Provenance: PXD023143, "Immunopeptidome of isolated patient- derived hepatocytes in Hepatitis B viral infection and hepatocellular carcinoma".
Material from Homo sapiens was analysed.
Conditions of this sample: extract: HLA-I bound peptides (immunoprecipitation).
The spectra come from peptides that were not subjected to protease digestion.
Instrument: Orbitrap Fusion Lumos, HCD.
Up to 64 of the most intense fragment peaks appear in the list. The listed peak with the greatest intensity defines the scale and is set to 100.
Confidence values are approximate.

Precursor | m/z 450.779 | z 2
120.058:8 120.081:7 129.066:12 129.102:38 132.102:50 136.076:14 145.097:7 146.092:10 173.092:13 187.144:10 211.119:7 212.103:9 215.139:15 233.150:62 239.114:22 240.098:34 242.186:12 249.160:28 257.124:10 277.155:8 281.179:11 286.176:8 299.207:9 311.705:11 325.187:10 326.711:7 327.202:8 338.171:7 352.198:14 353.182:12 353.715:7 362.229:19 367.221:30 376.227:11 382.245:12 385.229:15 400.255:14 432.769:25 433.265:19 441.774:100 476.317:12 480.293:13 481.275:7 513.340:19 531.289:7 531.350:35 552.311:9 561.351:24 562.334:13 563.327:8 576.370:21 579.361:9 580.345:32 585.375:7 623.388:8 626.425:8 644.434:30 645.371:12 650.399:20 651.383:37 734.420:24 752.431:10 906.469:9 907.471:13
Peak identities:
* 132.102 = y1 +L
* 233.150 = y2 +T
* 531.350 = y5 +KVA
* 644.434 = y6 +I
* 257.124 = b2 +QQ
* 385.229 = b7²⁺
* 215.139 = y2-H2O
* 286.176 = y3-H2O
* 513.340 = y5-H2O
* 626.425 = y6-H2O
* 239.114 = b2-H2O
* 240.098 = b2-NH3
* 352.198 = b3-H2O
* 353.182 = b3-NH3
* 480.293 = b4-H2O
* 481.275 = b4-NH3
* 579.361 = b5-H2O
* 580.345 = b5-NH3
* 650.399 = b6-H2O
* 651.383 = b6-NH3
* 752.431 = b7-NH3
* 376.227 = b7-H2O²⁺
* 441.774 = p-H2O²⁺
* 145.097 = int(AT-CO)
* 173.092 = int(AT)
* 242.186 = int(IK)
* 299.207 = int(KVA)
* 400.255 = int(KVAT)
Top candidate: QQIKVATL - firm
Molecular formula: C40H73N11O12 | Matched intensity: 56% | Cleavages seen: 4 of 7 | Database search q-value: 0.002 | Protein match: Vigilin (HDLBP, Q00341) | Residues: 22-29 | Taxon: Homo sapiens | Precursor neutral mass: 899.543 Da